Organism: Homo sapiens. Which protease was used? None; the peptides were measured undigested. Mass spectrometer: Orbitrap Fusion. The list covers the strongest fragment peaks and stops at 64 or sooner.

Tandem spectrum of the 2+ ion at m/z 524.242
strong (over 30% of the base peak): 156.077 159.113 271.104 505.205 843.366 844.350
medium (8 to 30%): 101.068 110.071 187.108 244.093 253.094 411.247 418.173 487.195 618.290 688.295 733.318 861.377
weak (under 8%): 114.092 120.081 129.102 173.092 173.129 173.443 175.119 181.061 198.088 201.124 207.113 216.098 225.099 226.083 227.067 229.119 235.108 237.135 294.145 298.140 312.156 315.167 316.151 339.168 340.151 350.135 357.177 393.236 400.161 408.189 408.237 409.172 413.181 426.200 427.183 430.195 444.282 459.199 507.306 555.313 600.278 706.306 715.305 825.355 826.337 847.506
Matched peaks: 156.08 = y1; 271.10 = y2; 418.17 = y3; 505.21 = y4; 618.29 = y5; 733.32 = y6; 861.38 = y7; 187.11 = b2; 315.17 = b3; 430.20 = b4; 253.09 = y2-H2O; 400.16 = y3-H2O; 487.20 = y4-H2O; 600.28 = y5-H2O; 715.31 = y6-H2O; 843.37 = y7-H2O; 844.35 = y7-NH3; 298.14 = b3-NH3; 159.11 = a2; 173.13 = IS-CO internal; 201.12 = IS internal; 207.11 = SF-CO internal; 216.10 = QD-CO internal; 229.12 = DI internal; 235.11 = SF internal; 244.09 = QD internal; 316.15 = DIS internal; 350.14 = SFD internal; 357.18 = QDI internal; 110.07 = imm(H); 120.08 = imm(F)
Possible sequences:
1) SVQDISFDH 99%
Modifications: none | Share of listed intensity explained: 78% | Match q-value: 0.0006 | Organism: Homo sapiens | Neutral mass: 1046.469 Da